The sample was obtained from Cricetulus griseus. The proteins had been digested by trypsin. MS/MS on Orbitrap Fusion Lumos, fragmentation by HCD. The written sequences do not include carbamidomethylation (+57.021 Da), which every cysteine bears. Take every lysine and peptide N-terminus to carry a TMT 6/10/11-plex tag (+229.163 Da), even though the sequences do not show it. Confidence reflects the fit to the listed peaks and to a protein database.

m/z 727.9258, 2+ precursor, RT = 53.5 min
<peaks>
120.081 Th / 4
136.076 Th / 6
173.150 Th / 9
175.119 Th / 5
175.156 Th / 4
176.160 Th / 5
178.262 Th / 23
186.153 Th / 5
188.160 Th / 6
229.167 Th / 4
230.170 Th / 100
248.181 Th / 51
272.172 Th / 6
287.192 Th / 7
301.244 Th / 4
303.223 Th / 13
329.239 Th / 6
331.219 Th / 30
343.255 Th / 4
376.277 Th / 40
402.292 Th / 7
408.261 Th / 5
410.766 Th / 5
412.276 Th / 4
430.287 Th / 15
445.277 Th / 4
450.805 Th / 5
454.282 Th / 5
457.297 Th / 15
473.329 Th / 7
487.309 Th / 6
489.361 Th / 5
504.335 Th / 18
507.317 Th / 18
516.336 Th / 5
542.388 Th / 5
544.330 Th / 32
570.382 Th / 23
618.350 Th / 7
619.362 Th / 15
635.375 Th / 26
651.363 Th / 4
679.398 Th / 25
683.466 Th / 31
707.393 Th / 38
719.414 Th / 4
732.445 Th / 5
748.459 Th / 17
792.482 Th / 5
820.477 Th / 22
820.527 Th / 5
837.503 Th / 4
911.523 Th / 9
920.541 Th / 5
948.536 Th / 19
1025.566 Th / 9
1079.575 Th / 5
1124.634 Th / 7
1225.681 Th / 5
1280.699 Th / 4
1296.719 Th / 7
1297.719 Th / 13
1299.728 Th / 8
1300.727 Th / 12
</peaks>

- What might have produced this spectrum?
  TVNYIQMK
P(correct): 0.99
Other candidates: nothing close

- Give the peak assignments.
  m/z 376.277: y1+
m/z 507.317: y2+
m/z 635.375: y3+
m/z 748.459: y4+
m/z 911.523: y5+
m/z 1025.566: y6+
m/z 1124.634: y7+
m/z 331.219: b1+
m/z 430.287: b2+
m/z 544.330: b3+
m/z 707.393: b4+
m/z 820.477: b5+
m/z 948.536: b6+
m/z 1079.575: b7+
m/z 618.350: y3-NH3+
m/z 412.276: b2-H2O+
m/z 303.223: a1+
m/z 402.292: a2+
m/z 516.336: a3+
m/z 679.398: a4+
m/z 792.482: a5+
m/z 920.541: a6+
m/z 719.414: precursor-NH3++
m/z 136.076: imm Y
m/z 230.170: intact tag

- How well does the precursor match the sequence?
  +0.1 ppm, based on a calculated m/z of 727.9257.

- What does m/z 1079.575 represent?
  The peak at m/z 1079.575 is assigned to b7+, which represents the first 7 residues (TVNYIQM), charge 1+.

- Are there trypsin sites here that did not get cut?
  Missed sites: 0.